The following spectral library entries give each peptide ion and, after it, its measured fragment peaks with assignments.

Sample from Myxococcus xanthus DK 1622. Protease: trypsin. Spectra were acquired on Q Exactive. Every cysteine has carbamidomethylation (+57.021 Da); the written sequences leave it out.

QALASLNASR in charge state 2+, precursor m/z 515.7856
BEGIN PEAKS
(72.082 | 158)
(83.061 | 53)
(84.045 | 124) imm Q-NH3
(84.082 | 74)
(86.097 | 1000) imm L/I
(90.056 | 45)
(101.072 | 130) a(1)
(110.072 | 49)
(129.102 | 101)
(136.076 | 140)
(147.113 | 56)
(154.098 | 250)
(155.082 | 213)
(157.134 | 113) int(AL-CO)
(158.092 | 55) y(1)-NH3
(159.077 | 47) int(AS)
(171.113 | 41)
(172.108 | 259) a(2)
(173.129 | 47)
(175.119 | 208) y(1)
(182.092 | 427) b(2)-H2O
(183.077 | 66) b(2)-NH3
(185.129 | 145) int(AL)
(200.103 | 253) b(2)
(233.128 | 44)
(262.150 | 50) y(2)
(268.166 | 96)
(270.182 | 43)
(295.176 | 106) b(3)-H2O
(296.160 | 286) b(3)-NH3
(313.186 | 121) b(3)
(333.192 | 85) y(3)
(367.199 | 53) b(4)-NH3
(447.232 | 235) y(4)
(506.780 | 505) precursor-H2O^2
(560.316 | 203) y(5)
(647.347 | 620) y(6)
(718.384 | 515) y(7)
(831.467 | 426) y(8)
(902.506 | 81) y(9)
END PEAKS
Certainty: 99%

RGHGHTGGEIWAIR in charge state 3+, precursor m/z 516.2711
BEGIN PEAKS
(110.072 | 695) imm H
(112.087 | 79) imm R-NH3
(120.081 | 95)
(129.102 | 156)
(136.076 | 272)
(157.134 | 94) int(AI-CO)
(158.092 | 93) y(1)-NH3
(159.077 | 84) int(TG)
(159.092 | 172) imm W
(167.092 | 121) b(3)-H2O^2
(175.119 | 633) y(1)
(185.128 | 99) int(AI)
(187.072 | 80) int(GE)
(207.113 | 114)
(250.135 | 84)
(256.165 | 78)
(259.141 | 1000)
(273.138 | 353) b(5)^2
(288.203 | 128) y(2)
(300.659 | 174)
(301.646 | 79)
(314.656 | 179) b(6)-H2O^2
(323.661 | 102) b(6)^2
(343.168 | 95) b(7)-H2O^2
(351.189 | 132) b(3)
(359.240 | 162) y(3)
(408.210 | 339) b(4)
(431.206 | 88)
(436.199 | 175) b(9)-H2O^2
(445.205 | 246) b(9)^2
(482.311 | 100)
(510.266 | 324) precursor-H2O^3
(545.331 | 368)
(546.322 | 100)
(553.347 | 105)
(658.405 | 197) y(5)
(787.439 | 91) y(6)
(844.467 | 201) y(7)
(901.489 | 471) y(8)
(1002.535 | 282) y(9)
END PEAKS
Certainty: 99%

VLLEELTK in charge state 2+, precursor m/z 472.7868
BEGIN PEAKS
(70.066 | 439)
(72.082 | 697) imm V
(84.045 | 61) imm E-H2O
(84.081 | 165) imm K-NH3
(86.097 | 1000) imm L/I
(101.071 | 81)
(102.055 | 97) imm E
(110.072 | 139)
(120.081 | 240)
(129.102 | 167) y(1)-H2O
(130.086 | 50) y(1)-NH3
(136.076 | 56)
(143.118 | 47)
(147.113 | 96) y(1)
(157.134 | 53)
(158.092 | 54)
(173.092 | 67)
(173.128 | 82)
(175.119 | 249)
(185.165 | 473) a(2)
(187.144 | 180) int(LT-CO)
(199.108 | 66)
(201.087 | 56)
(213.160 | 155) b(2)
(215.139 | 61) int(LT)
(227.103 | 80)
(243.133 | 59) int(LE)
(244.165 | 104)
(246.156 | 484)
(248.160 | 76) y(2)
(258.145 | 61)
(309.156 | 54)
(372.177 | 71) int(LEE)
(455.223 | 61)
(490.289 | 47) y(4)
(619.331 | 87) y(5)
(661.299 | 45)
(731.431 | 65)
(732.413 | 274) y(6)
(845.502 | 75) y(7)
END PEAKS
Certainty: 99%

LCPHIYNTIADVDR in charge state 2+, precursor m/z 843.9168
BEGIN PEAKS
(129.102 | 152)
(131.118 | 245)
(157.134 | 44)
(166.061 | 166)
(175.119 | 265) y(1)
(207.124 | 192) int(PH-CO)
(223.156 | 80) int(HI-CO)
(235.119 | 1000) int(PH)
(246.127 | 81) a(2)
(251.151 | 123) int(HI)
(257.096 | 88)
(274.122 | 226) b(2)
(275.119 | 41)
(348.203 | 177) int(PHI)
(389.213 | 251) y(3)
(480.240 | 104) a(4)
(504.242 | 46) y(4)
(508.234 | 238) b(4)
(575.279 | 126) y(5)
(593.325 | 97) a(5)
(621.318 | 126) b(5)
(658.833 | 370) y(11)^2
(663.823 | 52)
(688.364 | 70) y(6)
(698.354 | 65) y(12)-H2O^2
(707.360 | 910) y(12)^2
(787.375 | 98) y(13)^2
(789.410 | 103) y(7)
(833.397 | 48)
(834.392 | 49)
(835.407 | 41) precursor-NH3^2
(903.454 | 221) y(8)
(904.446 | 107)
(905.427 | 44)
(1066.517 | 896) y(9)
(1160.554 | 56)
(1161.557 | 66)
(1179.600 | 543) y(10)
(1316.661 | 119) y(11)
(1413.712 | 372) y(12)
END PEAKS
Certainty: 99%